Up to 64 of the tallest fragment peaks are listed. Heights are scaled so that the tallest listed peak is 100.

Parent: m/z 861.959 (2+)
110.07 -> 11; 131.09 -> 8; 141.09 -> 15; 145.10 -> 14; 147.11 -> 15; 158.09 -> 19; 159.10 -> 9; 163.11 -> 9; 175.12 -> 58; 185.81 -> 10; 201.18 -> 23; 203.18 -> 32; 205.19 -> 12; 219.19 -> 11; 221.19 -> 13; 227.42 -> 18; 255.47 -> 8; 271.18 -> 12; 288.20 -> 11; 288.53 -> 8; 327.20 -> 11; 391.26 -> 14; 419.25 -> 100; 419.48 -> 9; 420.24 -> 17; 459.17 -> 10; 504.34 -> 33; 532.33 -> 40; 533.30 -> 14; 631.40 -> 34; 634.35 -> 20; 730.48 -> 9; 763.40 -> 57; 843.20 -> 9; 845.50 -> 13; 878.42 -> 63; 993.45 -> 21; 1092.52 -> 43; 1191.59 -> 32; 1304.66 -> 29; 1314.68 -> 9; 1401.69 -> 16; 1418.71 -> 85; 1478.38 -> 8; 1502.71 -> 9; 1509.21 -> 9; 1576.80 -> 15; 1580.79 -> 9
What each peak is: 175.12 y1, 288.20 y2, 533.30 y5, 634.35 y6, 763.40 y7, 878.42 y8, 993.45 y9, 1092.52 y10, 1191.59 y11, 1304.66 y12, 419.25 b1, 532.33 b2, 631.40 b3, 730.48 b4, 845.50 b5, 158.09 y1-17, 271.18 y2-17, 1418.71 b11-17, 391.26 a1, 504.34 a2, 459.17 internal VDDE
Proposed sequence: (itraq8)-NLVVDDETASSLR (confidence 99%)
PTMs: an iTRAQ 8-plex tag on the N-terminus
Theoretical neutral mass: 1721.9102 Da
Cleavages seen: 10 of 12
Order taken from the database: A9-S11

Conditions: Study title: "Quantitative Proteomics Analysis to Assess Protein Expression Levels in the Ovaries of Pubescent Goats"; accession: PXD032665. In terms of species, the sample is from Capra hircus. The enzyme used for digestion was trypsin. MS/MS acquired on Q Exactive HF.